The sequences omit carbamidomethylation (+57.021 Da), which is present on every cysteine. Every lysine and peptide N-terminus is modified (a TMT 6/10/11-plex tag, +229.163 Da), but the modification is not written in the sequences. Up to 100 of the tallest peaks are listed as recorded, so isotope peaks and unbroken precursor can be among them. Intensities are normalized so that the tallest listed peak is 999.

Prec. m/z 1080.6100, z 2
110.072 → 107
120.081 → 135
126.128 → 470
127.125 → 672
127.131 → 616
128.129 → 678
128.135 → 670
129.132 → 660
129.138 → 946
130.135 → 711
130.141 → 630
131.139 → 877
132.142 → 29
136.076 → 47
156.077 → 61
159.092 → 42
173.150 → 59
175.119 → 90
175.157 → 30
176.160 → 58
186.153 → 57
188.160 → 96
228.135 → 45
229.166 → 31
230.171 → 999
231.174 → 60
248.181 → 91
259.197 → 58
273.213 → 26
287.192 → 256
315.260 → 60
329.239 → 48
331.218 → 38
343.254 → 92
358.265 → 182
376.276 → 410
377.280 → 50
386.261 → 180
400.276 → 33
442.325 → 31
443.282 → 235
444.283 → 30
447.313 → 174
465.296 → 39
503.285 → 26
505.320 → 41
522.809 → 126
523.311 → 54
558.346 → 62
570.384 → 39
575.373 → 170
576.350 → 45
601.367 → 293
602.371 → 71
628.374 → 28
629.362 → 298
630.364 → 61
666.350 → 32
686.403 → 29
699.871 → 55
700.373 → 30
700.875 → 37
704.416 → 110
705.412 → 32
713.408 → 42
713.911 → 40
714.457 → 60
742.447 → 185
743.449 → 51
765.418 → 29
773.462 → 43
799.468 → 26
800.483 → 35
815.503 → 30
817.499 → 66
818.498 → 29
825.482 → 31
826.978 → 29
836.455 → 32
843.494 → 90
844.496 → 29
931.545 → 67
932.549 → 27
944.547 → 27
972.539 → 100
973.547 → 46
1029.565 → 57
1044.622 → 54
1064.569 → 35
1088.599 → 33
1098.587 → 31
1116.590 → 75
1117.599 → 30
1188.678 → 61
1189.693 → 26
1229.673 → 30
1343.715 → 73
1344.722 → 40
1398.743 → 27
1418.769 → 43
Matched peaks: 376.276 y1 +K, 447.313 y2 +A, 575.373 y3 +Q, 704.416 y4 +E, 817.499 y5 +L, 931.545 y6 +N, 1044.622 y7 +L, 1188.678 y9 +GS, 1418.769 y11 +TE, 287.192 b1 +G, 386.261 b2 +V, 443.282 b3 +G, 629.362 b4 +W, 742.447 b5 +L, 843.494 b6 +T, 972.539 b7 +E, 1029.565 b8 +G, 1116.590 b9 +S, 1229.673 b10 +L, 1343.715 b11 +N, 558.346 y3-NH3, 686.403 y4-H2O, 825.482 b6-H2O, 1098.587 b9-H2O, 259.197 a1, 358.265 a2, 601.367 a4, 815.503 a6, 944.547 a7, 1088.599 a9, 228.135 internal LN, 159.092 Imm-W, 230.171 cleaved tag, 126.128 reporter, 127.125 reporter, 127.131 reporter, 128.129 reporter, 128.135 reporter, 129.132 reporter, 129.138 reporter, 130.135 reporter, 130.141 reporter, 131.139 reporter, 132.142 reporter iso1, 231.174 cleaved tag iso1, 377.280 y1 iso1, 444.283 b3 iso1, 602.371 a4 iso1, 630.364 b4 iso1, 743.449 b5 iso1, 818.498 y5 iso1, 844.496 b6 iso1, 932.549 y6 iso1, 973.547 b7 iso1, 1117.599 b9 iso1, 1344.722 b11 iso1
First choice: GVGWLTEGSLNLEQAK
Certainty: 99%
Mass error: +2.9 ppm
Backbone bonds with an ion: 15 of 15
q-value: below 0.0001
Protein match: Nebulin-related-anchoring protein (Nrap, Q80XB4)
Species: Mus musculus
Measured neutral mass: 2159.205 Da
Order not fixed by the main ion series: none

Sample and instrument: Source organism: Mus musculus. The sample: material: skeletal muscle. Proteolytic enzyme: trypsin. The instrument was Q Exactive HF.